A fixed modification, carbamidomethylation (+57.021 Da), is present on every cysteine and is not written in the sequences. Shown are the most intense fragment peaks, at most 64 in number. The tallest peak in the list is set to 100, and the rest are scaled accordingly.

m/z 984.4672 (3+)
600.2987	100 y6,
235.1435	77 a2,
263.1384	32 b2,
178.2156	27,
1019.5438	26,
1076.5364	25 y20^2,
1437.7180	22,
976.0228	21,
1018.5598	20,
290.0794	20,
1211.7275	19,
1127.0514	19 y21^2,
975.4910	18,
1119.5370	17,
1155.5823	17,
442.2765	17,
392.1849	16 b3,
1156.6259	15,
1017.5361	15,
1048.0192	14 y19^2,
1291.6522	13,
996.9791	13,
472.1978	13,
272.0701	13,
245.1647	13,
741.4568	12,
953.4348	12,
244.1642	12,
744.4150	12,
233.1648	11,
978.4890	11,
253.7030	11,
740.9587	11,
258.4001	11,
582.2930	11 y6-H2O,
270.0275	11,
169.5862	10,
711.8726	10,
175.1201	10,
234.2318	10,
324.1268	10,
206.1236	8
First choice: YVECFTGPNIMAMHTMLINKPPDSGK, 60%
Observed mass: 2950.380 Da

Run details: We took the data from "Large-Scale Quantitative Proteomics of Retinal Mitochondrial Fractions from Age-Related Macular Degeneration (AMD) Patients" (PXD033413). Organism of origin: Homo sapiens. Digest: trypsin. Note that the instrument was Orbitrap Fusion Lumos.